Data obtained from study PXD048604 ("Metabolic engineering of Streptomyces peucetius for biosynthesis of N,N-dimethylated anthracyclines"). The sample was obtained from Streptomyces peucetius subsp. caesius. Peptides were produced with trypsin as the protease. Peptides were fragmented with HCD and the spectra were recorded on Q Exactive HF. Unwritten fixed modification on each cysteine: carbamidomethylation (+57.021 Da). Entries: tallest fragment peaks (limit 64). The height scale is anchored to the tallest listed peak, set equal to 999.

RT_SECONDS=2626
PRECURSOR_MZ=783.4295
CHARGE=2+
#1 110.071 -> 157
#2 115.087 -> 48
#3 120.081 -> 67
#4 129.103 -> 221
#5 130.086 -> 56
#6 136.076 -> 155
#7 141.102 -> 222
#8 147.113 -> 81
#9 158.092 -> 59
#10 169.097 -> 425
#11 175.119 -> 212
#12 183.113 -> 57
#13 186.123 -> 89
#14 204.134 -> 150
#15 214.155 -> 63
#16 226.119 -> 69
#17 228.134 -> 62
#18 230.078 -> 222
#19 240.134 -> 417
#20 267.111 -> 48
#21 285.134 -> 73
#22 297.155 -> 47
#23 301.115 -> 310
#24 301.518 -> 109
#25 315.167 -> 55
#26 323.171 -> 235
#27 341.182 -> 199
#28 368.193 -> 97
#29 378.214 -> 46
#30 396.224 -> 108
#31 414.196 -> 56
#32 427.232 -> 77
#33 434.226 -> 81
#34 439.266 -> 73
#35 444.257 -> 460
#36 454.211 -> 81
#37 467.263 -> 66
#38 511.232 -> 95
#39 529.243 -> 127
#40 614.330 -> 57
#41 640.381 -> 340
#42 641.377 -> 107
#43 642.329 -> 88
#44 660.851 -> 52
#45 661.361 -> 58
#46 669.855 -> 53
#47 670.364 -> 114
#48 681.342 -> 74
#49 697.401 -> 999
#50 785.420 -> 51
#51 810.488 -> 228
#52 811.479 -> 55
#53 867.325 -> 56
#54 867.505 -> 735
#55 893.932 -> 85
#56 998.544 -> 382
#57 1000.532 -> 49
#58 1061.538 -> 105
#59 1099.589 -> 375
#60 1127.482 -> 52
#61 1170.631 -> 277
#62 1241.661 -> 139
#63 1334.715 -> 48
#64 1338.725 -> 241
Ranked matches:
- AGVPAATMGIGPVPATR 99%
Mods: none
Elemental formula: C68H116N20O20S
Calculated mass: 1564.8395 Da
Mass error: +3.1 ppm
Intensity explained: 64%
Bond coverage: 11 of 16
Order not fixed by the main ion series: A1-V3, P12-V13, P14-T16
Peak assignments: y1 175.119; y4 444.257; y6 640.381; y7 697.401; y8 810.488; y9 867.505; y10 998.544; y11 1099.589; y12 1170.631; y13 1241.661; y14 1338.725; y14^2 669.855; b3 228.134; b5 396.224; b6 467.263; y1-NH3 158.092; y4-NH3 427.232; y14-H2O^2 660.851; y14-NH3^2 661.361; b5-H2O 378.214; b8-H2O 681.342; a6 439.266; internal PA-CO 141.102; internal PA 169.097; internal PAA 240.134; internal PAAT 341.182; internal PAATMG 529.243